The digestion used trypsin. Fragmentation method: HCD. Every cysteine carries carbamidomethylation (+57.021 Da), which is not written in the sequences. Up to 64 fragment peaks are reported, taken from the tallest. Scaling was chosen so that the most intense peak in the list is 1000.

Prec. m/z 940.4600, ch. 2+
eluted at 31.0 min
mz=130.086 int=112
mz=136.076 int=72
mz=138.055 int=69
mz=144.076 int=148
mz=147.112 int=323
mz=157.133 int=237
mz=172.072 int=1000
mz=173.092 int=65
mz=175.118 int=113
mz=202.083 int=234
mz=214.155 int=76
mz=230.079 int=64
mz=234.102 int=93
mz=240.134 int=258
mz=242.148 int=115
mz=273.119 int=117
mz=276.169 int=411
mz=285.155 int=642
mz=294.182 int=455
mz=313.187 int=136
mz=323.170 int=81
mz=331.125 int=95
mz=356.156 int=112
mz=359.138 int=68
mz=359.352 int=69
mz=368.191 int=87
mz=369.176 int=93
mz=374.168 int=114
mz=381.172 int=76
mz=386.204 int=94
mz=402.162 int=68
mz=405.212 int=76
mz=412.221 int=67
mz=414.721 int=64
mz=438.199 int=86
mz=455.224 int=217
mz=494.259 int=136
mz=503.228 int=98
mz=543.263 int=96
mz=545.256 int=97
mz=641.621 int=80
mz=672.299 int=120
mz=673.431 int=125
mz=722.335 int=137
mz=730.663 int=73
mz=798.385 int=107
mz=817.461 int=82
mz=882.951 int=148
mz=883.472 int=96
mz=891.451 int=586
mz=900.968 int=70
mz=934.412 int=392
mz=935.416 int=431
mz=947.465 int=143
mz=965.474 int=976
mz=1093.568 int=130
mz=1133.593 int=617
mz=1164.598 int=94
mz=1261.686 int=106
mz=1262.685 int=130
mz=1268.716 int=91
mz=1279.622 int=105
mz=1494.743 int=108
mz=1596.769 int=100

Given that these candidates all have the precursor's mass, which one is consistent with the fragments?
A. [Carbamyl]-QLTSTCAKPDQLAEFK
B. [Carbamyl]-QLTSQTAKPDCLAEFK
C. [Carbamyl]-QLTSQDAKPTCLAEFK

Option C, [Carbamyl]-QLTSQDAKPTCLAEFK.

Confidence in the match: 0.90
Assigned peaks: [(147.112, "y1"), (294.182, "y2"), (494.259, "y4"), (965.474, "y8"), (1093.568, "y9"), (1164.598, "y10"), (1279.622, "y11"), (1494.743, "y13"), (798.385, "y14++"), (172.072, "b1"), (285.155, "b2"), (386.204, "b3"), (130.086, "y1-NH3"), (276.169, "y2-H2O"), (405.212, "y3-H2O"), (947.465, "y8-H2O"), (368.191, "b3-H2O"), (369.176, "b3-NH3"), (455.224, "b4-H2O"), (144.076, "a1"), (331.125, "int. SQD"), (359.138, "int. PTC"), (402.162, "int. SQDA"), (412.221, "int. DAKP"), (672.299, "int. PTCLAE")]